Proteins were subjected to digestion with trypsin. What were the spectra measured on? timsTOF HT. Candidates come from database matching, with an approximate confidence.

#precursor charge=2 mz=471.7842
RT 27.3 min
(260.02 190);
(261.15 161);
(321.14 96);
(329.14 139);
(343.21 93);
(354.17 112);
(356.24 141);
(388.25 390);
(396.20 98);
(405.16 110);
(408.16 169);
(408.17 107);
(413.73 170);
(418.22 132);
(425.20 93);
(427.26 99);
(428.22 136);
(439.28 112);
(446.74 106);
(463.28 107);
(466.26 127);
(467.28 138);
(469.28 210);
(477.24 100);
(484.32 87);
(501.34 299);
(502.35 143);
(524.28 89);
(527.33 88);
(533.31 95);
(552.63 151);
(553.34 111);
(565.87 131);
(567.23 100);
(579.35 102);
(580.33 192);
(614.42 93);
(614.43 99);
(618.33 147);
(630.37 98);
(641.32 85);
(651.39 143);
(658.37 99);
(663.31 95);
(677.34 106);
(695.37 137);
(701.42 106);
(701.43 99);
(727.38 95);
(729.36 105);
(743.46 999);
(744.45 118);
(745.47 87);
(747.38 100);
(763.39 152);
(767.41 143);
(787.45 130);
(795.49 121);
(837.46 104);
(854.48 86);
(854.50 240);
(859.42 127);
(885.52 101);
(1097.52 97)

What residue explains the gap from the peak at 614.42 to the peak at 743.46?
The gap amounts to 129.04; the matching residue is glutamate (E) at residue mass 129.04.

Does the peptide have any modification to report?
No, none to report.

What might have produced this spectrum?
AQEIIIQK (prob. 95%)

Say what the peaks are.
743.46 y6
388.25 y3
501.34 y4
854.50 y7-NH3
329.14 b3
463.28 prec-NH3 2+
427.26 y7-H2O 2+
425.20 b4-NH3
614.42 y5